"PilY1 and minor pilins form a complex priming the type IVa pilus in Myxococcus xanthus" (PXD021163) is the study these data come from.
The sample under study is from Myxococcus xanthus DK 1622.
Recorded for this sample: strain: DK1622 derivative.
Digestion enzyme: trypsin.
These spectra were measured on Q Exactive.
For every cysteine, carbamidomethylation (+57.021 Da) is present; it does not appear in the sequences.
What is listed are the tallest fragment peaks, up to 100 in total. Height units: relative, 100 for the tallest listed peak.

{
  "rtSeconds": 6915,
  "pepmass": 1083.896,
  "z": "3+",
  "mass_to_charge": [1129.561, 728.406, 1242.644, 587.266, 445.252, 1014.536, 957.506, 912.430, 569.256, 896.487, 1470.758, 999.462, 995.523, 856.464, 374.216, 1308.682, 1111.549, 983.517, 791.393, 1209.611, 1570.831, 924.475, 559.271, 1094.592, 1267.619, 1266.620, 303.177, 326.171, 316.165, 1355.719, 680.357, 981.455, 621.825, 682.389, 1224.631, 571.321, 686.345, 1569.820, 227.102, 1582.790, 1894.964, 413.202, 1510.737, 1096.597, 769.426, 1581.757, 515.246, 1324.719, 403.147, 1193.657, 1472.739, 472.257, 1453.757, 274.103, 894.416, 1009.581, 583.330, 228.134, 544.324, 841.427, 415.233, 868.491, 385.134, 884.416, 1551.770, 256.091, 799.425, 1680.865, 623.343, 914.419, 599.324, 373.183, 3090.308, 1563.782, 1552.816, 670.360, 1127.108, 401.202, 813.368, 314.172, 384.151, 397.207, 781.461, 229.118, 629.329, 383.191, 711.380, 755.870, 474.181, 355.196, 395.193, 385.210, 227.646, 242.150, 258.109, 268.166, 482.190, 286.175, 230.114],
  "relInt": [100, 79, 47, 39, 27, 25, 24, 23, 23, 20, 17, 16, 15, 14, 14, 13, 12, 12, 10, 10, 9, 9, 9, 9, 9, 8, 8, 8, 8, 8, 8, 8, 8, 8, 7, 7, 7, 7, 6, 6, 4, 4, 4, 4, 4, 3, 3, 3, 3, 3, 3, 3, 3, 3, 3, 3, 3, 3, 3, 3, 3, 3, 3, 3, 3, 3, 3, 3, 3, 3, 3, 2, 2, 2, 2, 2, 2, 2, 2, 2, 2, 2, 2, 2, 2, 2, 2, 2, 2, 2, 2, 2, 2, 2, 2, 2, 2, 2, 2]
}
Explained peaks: 1129.561 y11+ | 728.406 y7+ | 1242.644 y12+ | 587.266 b6+ | 445.252 y4+ | 1014.536 y10+ | 957.506 y9+ | 912.430 b9+ | 569.256 b6-H2O+ | 1470.758 y14+ | 999.462 b10+ | 856.464 y8+ | 374.216 y3+ | 1111.549 y11-H2O+ | 983.517 y19-H2O++ | 1209.611 b12+ | 1570.831 y15+ M+1 | 559.271 a6+ | 1267.619 b13+ M+1 | 1266.620 b13+ | 303.177 y2+ | 326.171 internal PEV | 316.165 internal PFA | 1355.719 y13+ | 981.455 b10-H2O+ | 621.825 y12++ | 1224.631 y12-H2O+ | 1569.820 y15+ | 227.102 internal EP | 1894.964 b19+ | 413.202 internal PEVS | 1510.737 b15+ | 1581.757 b16+ | 403.147 internal TDGE | 274.103 internal TDG | 894.416 b9-H2O+ | 544.324 y5+ | 415.233 internal LGPF | 256.091 internal TDG-H2O | 1680.865 b17+ | 623.343 internal PEVSPL | 1563.782 b16-H2O+ | 1552.816 y15-NH3+ | 401.202 b4+ | 813.368 b8+ | 314.172 internal VVD | 229.118 internal EV | 629.329 internal PFAVVD | 383.191 b4-H2O+ | 711.380 y7-NH3+ | 355.196 internal SPLG | 385.210 internal AVVD | 242.150 internal VAA | 268.166 b3-H2O+ | 286.175 b3+ | 230.114 internal TQ
Match: ALTDGEPEVSPLGPFAVVDILN(deam)GTQPSVAAQR
Probability correct: 0.99
Mods: deamidation on N22 | Share of listed intensity explained: 77% | Bonds covered: 23 of 31 | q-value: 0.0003 | Protein: Uncharacterized protein (MXAN_3701, Q1D636) | Species: Myxococcus xanthus | Precursor neutral mass: 3248.666 Da | Residues the ladder does not order: A1-T3, G5-E6, P7-E8, P11-L12, P14-F15, P26-S27, Q31-R32